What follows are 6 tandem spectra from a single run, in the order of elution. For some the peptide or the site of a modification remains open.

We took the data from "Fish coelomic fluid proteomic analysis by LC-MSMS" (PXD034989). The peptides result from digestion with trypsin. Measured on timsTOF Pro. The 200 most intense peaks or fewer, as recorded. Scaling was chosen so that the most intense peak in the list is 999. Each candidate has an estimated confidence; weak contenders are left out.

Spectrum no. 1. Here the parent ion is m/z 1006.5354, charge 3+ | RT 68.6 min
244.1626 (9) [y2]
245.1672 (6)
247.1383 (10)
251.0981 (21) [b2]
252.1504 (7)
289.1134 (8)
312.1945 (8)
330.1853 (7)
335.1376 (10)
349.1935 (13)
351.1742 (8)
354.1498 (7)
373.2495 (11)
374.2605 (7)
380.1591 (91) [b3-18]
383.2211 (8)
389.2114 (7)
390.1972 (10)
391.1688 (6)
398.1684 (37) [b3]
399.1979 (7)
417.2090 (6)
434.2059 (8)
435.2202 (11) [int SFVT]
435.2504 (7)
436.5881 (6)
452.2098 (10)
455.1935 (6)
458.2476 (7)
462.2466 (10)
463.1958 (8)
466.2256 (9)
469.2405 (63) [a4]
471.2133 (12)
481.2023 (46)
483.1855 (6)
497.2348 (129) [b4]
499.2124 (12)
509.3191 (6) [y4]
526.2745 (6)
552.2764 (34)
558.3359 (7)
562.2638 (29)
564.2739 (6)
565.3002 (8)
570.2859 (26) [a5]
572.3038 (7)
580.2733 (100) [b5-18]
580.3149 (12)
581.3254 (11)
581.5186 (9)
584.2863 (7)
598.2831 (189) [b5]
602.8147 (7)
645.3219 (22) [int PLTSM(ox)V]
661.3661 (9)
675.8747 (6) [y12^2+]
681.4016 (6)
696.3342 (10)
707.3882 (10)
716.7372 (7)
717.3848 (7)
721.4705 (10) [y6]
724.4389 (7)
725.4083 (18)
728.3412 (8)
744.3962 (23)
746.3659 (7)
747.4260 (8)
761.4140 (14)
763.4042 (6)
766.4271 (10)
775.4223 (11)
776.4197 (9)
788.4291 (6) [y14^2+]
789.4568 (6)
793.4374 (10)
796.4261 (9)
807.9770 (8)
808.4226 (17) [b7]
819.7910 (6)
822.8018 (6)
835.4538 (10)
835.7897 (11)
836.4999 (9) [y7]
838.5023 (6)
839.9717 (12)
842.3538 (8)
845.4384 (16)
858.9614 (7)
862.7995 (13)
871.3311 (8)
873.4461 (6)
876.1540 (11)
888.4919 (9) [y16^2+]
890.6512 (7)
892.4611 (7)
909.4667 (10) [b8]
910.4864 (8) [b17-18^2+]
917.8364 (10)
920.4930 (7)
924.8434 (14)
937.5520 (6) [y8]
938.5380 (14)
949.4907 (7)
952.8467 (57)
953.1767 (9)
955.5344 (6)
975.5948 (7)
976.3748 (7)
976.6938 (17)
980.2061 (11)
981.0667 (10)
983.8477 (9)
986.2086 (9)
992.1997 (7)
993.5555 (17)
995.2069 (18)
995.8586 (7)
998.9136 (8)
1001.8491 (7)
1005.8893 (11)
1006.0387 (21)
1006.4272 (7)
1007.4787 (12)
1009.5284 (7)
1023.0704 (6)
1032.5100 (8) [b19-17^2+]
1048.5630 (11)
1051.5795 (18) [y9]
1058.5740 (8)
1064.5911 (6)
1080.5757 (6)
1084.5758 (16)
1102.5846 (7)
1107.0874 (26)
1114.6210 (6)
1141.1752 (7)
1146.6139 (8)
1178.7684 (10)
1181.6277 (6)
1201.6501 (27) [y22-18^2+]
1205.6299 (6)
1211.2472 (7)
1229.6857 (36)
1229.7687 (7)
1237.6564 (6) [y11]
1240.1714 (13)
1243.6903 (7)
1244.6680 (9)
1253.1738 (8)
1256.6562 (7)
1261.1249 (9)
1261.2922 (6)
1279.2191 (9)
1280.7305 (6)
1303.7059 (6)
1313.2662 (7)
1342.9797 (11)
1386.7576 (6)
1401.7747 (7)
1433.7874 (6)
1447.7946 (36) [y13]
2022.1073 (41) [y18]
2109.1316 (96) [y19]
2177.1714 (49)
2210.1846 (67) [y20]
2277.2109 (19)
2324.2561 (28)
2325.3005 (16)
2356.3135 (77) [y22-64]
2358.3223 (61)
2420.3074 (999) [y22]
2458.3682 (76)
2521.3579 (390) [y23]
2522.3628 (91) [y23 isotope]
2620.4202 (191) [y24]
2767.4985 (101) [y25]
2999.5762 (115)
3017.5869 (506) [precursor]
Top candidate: YSFVTPLTSM(ox)VVTKPLGENTDVLHKPK (0.90)
Matched intensity: 66%
Backbone bonds with an ion: 18 of 26
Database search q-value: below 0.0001
Order taken from the database: Y1-S2, P6-L7, M10-V11, V12-T13, G17-E18, V22-L23, H24-K25, P26-K27

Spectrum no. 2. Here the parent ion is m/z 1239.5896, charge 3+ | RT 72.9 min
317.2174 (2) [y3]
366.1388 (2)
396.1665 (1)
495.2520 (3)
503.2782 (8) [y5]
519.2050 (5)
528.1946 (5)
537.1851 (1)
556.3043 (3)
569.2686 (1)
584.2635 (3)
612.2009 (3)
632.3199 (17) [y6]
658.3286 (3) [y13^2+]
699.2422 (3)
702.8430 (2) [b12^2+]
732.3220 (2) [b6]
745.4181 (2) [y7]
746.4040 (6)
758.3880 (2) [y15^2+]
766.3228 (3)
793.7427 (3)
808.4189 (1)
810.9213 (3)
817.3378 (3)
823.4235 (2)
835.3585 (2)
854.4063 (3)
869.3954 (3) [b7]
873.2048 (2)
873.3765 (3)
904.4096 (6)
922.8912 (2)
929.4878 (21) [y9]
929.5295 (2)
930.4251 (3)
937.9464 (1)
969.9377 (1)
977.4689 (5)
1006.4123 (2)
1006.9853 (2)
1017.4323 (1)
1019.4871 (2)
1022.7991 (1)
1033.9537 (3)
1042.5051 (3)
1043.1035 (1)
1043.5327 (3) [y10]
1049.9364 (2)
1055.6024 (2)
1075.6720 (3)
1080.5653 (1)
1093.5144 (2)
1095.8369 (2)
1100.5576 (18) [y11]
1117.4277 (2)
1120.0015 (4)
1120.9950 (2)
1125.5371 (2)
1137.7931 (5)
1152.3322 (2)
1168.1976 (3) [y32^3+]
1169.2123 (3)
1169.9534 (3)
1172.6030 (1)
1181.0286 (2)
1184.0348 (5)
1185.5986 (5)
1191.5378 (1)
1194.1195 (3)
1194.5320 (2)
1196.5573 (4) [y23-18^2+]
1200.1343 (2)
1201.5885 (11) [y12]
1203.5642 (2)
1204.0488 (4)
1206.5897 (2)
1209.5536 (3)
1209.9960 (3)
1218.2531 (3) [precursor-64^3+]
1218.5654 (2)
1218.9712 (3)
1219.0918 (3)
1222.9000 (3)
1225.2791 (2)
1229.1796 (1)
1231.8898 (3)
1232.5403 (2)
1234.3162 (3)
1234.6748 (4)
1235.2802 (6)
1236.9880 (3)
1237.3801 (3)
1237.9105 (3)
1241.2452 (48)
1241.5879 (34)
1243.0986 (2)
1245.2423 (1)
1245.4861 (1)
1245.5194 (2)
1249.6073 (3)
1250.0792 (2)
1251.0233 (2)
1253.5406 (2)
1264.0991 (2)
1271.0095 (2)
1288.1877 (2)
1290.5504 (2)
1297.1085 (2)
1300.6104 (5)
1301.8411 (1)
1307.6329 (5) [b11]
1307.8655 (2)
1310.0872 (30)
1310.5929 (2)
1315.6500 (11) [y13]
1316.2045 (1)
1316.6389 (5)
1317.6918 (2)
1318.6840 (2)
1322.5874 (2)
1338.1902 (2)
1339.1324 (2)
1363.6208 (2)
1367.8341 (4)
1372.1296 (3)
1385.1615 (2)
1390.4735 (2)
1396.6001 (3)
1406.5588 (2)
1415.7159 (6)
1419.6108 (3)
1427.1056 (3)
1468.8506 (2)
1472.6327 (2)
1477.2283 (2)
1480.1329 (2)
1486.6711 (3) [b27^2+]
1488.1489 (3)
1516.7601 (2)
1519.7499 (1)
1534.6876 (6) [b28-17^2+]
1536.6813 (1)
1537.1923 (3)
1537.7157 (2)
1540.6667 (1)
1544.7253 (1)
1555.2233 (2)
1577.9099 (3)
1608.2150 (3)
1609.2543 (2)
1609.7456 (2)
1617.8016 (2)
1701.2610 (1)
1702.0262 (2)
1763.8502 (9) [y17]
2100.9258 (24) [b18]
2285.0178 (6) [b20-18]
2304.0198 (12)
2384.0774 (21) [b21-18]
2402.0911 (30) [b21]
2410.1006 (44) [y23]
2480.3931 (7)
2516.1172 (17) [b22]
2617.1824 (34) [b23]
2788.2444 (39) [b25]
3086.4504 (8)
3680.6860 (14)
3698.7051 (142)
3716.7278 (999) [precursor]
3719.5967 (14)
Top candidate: TLQC(cam)TQHPLDIPDDATFM(ox)TTVNTGNPSIEGEGLK (0.60)

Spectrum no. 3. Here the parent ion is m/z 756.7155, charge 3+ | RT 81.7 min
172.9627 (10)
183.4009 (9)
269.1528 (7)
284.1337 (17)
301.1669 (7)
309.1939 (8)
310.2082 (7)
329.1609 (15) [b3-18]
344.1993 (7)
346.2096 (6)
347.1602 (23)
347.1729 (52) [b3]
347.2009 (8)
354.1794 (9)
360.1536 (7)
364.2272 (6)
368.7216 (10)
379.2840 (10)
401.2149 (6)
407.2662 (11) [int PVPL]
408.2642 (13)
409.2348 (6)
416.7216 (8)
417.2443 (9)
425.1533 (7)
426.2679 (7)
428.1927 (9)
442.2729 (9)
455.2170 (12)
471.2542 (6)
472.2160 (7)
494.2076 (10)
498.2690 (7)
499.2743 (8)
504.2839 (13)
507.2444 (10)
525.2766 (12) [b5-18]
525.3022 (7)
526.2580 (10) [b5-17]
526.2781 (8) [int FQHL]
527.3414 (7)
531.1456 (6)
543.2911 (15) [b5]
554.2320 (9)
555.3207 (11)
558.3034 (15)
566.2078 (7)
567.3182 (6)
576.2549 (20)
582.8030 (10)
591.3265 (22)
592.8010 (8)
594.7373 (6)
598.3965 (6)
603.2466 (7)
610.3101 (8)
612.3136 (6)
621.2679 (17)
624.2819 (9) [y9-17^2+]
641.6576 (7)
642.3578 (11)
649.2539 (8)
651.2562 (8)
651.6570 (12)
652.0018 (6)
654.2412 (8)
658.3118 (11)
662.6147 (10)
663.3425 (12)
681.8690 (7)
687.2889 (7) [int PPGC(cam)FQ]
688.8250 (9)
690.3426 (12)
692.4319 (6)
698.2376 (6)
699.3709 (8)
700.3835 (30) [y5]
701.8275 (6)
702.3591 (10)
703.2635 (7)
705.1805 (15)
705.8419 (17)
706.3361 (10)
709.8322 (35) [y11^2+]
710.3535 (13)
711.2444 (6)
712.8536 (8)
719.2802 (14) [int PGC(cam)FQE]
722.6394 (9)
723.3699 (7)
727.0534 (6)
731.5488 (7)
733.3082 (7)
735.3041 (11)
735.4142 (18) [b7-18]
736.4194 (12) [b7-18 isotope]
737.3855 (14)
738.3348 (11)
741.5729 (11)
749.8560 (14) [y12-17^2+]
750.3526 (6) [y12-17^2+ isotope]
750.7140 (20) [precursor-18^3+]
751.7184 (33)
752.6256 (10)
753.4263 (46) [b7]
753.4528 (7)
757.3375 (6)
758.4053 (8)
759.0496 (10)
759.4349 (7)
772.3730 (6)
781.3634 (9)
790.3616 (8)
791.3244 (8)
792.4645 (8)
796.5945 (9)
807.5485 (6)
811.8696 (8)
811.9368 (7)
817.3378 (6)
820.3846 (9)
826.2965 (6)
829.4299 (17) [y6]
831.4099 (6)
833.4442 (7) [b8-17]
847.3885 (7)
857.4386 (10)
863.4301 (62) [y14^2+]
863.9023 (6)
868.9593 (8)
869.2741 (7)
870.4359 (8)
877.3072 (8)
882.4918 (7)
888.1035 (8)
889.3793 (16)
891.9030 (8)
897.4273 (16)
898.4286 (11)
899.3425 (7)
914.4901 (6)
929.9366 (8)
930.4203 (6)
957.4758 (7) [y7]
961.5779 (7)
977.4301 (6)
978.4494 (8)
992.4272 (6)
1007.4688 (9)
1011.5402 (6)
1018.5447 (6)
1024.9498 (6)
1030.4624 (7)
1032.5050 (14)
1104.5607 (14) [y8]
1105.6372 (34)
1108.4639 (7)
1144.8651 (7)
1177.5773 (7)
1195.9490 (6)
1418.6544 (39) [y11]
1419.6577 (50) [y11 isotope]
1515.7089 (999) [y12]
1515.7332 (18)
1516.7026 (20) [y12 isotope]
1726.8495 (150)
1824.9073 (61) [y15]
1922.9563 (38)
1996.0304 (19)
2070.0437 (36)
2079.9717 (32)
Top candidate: QAFPVPLPPGC(cam)FQEFQHLR (0.90)
Matched intensity: 51%
Backbone bonds with an ion: 9 of 18
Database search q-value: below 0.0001
Order taken from the database: Q1-F3, P6-L7, P9-C11, F15-R19

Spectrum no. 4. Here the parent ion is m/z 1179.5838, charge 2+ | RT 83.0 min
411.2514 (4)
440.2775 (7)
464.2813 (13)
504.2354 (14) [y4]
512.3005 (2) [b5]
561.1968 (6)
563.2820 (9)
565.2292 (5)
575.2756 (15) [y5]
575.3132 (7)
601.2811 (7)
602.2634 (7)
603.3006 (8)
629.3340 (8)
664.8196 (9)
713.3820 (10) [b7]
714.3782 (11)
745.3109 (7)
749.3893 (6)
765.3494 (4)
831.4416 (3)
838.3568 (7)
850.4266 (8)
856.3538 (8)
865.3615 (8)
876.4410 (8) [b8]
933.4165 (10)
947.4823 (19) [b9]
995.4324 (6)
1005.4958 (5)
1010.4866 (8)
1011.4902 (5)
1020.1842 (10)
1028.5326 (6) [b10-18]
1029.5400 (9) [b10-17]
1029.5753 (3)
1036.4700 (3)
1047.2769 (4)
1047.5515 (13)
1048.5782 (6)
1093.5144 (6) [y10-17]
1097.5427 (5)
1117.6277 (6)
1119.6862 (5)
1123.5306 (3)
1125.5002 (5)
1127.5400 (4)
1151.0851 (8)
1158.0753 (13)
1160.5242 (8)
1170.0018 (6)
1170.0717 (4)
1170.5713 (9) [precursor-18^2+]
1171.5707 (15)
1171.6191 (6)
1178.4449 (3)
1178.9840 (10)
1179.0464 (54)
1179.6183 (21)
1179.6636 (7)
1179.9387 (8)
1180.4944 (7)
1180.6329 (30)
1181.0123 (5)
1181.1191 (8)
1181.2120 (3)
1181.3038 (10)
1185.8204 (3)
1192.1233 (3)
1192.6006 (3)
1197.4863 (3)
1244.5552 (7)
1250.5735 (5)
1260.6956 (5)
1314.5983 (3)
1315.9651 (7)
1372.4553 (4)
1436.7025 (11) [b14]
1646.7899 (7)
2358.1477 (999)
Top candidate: LPSLTNSYAVAMTSYALANENK (0.60)

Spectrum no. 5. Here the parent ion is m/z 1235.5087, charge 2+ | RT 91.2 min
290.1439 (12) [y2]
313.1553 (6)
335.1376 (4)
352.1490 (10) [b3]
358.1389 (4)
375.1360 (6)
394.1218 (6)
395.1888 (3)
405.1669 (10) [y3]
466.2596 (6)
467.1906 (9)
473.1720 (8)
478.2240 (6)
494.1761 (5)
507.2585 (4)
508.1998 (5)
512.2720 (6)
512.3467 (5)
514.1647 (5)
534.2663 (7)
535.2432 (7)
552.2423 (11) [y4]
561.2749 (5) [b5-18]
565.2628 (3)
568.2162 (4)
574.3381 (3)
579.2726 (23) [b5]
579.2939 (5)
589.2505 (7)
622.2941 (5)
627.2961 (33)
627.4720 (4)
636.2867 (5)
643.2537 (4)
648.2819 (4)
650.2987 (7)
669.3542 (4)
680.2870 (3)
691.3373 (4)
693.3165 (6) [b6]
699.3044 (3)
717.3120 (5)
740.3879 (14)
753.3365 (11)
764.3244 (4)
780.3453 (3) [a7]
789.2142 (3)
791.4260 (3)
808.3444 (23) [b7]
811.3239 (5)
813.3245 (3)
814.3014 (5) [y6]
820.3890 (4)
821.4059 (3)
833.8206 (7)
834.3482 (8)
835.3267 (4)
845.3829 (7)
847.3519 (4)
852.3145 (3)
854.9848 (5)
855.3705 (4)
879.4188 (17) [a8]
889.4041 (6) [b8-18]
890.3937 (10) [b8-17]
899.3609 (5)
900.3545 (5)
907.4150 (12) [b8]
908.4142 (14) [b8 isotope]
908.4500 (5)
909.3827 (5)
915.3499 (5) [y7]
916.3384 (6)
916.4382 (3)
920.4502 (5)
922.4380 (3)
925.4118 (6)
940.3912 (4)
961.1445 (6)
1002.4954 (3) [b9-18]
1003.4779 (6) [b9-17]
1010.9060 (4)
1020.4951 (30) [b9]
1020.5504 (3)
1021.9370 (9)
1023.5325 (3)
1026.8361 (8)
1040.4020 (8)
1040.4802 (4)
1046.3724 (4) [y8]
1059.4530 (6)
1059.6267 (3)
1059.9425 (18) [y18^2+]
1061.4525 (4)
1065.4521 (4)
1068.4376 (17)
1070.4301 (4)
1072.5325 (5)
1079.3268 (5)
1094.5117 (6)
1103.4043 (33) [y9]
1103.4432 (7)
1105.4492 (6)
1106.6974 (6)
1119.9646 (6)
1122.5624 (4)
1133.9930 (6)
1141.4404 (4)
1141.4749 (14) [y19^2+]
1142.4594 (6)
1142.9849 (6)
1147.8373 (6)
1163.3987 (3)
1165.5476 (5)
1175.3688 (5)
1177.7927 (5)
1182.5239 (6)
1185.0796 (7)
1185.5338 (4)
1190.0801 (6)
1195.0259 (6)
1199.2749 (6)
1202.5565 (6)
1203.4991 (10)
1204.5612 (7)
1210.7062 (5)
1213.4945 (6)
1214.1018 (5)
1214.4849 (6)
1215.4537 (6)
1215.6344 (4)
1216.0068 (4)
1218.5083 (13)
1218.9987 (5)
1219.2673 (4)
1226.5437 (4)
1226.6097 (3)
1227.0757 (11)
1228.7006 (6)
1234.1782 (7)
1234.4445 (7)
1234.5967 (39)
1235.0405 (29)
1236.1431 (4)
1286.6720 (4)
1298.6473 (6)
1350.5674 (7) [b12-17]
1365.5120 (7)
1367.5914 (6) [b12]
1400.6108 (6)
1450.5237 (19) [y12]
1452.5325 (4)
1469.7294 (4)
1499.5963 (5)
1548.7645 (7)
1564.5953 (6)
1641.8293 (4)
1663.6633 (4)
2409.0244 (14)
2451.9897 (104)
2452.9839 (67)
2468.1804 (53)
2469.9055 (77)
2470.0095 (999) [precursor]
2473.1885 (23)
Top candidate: TSYNLNDVLSEMGMTDM(ox)FDDR (0.45); alternatively TSYNLNDVLSEMGM(ox)TDMFDDR (0.40)

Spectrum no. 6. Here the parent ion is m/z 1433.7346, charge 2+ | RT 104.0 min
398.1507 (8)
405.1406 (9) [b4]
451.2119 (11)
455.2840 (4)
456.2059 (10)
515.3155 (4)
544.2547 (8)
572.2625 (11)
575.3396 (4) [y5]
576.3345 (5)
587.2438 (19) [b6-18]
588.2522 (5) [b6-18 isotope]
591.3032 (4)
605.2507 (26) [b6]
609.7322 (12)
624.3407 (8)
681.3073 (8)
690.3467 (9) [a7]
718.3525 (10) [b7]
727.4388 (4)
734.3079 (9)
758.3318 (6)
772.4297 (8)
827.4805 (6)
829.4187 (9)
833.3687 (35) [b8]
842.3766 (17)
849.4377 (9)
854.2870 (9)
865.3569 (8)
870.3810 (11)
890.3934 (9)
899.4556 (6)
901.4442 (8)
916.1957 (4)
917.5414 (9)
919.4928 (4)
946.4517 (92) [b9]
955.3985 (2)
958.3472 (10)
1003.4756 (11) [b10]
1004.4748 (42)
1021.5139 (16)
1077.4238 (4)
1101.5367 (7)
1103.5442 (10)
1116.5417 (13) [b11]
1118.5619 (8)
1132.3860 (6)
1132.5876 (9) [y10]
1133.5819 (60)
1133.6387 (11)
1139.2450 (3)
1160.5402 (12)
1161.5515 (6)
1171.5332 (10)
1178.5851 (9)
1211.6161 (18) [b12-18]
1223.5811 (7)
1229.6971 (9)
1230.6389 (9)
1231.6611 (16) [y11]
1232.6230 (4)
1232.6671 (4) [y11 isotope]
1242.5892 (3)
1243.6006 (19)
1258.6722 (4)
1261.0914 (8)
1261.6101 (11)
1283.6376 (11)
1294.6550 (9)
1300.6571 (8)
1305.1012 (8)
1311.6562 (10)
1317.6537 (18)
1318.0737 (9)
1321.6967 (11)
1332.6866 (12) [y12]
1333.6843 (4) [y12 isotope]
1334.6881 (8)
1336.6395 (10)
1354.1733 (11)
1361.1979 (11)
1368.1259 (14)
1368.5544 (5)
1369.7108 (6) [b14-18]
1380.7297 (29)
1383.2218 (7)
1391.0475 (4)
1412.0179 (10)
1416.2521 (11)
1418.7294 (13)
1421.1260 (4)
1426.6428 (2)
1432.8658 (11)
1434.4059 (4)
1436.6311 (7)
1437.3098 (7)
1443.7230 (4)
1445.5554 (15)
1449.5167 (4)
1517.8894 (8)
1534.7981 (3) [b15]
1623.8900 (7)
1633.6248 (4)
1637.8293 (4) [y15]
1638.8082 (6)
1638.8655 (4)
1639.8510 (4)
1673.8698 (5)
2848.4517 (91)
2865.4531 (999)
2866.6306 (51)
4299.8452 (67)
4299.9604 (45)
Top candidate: DASMSILDIGLLTGFTVNTNDLDLLSK (0.90)
Matched intensity: 13%
Backbone bonds with an ion: 12 of 26
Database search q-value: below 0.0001
Order taken from the database: D1-M4, S5-I6, T13-F15, N18-L22, D23-K27